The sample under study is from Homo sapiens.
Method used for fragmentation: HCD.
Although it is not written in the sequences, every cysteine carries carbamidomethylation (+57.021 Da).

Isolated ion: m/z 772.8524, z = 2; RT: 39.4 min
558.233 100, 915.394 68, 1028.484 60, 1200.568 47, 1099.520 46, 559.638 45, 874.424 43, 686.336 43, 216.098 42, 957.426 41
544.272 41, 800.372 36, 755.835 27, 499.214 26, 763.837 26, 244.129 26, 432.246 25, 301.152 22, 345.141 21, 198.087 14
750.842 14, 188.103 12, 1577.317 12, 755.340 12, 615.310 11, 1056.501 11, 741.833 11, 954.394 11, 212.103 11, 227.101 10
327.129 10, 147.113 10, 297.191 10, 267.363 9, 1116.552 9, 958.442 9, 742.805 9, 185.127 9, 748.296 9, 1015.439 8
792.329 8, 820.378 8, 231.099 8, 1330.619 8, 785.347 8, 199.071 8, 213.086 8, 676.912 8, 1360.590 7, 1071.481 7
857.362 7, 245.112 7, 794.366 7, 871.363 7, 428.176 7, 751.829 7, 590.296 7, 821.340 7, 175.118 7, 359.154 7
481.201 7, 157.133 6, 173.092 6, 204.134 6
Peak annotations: y2 +PQ = 244.129, y3 +G = 301.152, y5 +PC = 558.233, y6 +K = 686.336, y7 +N = 800.372, y8 +D = 915.394, y9 +L = 1028.484, y10 +A = 1099.520, y11 +T = 1200.568, b2 +NT = 216.098, b3 +E = 345.141, y2-NH3 = 227.101, b2-H2O = 198.087, b2-NH3 = 199.071, b3-H2O = 327.129, b4-H2O = 428.176, b5-H2O = 499.214, a2 = 188.103, int AL-CO = 157.133, int TA = 173.092, int AL = 185.127, int TE-H2O = 213.086, int TE = 231.099
Top candidate: NTETALDNKPCGPQ
Confidence: 0.99
Share of listed intensity explained: 54%; Bonds covered: 10 of 13; From protein: Histone-lysine N-methyltransferase EZH2 (EZH2, Q15910); Position in protein: 310-323